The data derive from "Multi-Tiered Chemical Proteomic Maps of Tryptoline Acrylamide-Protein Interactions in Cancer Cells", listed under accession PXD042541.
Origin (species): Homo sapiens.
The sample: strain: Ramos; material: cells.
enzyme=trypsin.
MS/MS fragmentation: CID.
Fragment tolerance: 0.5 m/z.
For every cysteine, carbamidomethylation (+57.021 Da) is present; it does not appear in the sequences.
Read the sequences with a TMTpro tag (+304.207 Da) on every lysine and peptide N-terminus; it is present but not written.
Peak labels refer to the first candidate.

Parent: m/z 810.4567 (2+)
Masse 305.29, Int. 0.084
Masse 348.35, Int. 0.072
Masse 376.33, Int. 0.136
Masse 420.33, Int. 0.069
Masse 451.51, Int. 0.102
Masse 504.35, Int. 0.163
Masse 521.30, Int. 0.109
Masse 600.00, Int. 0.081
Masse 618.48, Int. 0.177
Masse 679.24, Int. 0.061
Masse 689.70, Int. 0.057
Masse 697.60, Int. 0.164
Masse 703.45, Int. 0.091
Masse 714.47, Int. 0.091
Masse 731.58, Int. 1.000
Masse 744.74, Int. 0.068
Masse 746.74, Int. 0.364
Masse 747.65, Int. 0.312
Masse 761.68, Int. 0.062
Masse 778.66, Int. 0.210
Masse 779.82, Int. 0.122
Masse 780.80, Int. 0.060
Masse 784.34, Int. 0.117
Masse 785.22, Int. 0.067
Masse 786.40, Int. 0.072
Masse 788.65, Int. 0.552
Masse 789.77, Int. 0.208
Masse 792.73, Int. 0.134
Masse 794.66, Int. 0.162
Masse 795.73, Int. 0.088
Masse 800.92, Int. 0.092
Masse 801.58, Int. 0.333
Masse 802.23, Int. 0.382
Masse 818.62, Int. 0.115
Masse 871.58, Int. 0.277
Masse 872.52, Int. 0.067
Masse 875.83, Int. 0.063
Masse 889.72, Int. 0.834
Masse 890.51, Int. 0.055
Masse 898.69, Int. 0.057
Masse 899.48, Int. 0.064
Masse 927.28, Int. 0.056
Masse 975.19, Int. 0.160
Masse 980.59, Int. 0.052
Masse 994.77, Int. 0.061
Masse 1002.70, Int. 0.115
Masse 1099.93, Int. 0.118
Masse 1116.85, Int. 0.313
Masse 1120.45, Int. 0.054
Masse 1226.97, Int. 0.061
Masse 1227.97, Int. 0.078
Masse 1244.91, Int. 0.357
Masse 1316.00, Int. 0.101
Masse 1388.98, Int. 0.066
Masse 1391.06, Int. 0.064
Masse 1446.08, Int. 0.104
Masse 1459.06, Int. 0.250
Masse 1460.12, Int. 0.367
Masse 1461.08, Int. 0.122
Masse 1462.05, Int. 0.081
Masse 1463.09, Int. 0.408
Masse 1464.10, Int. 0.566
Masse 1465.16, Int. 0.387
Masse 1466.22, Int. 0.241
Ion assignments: 420.33 y4, 521.30 y5 +T, 889.72 y9, 1002.70 y10 +L, 1116.85 y11 +N, 1244.91 y12 +Q, 376.33 b1 +A, 618.48 b3 +QN, 818.62 b5 +LS, 1099.93 b8 +API, 1446.08 b12, 1226.97 y12-H2O, 1227.97 y12-NH3, 348.35 a1, 703.45 a4, 504.35 b2 or y5-NH3, 714.47 b4-NH3 or y7-NH3, 731.58 y7 or b4, 871.58 b6-H2O or y9-H2O, 801.58 prec-H2O++
What it could be:
1. AQNLSAPITSASR [confident, 99%]
Mods: only the fixed ones
Elemental formula: C62[13C]7H119N19[15N]2O23
Theoretical neutral mass: 1618.8963 Da
Mass error: +1.6 ppm
Explained intensity: 40%
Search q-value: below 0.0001
Organism: Homo sapiens
Neutral mass: 1618.899 Da
Order not shown by the fragments: A6-I8, S10-S12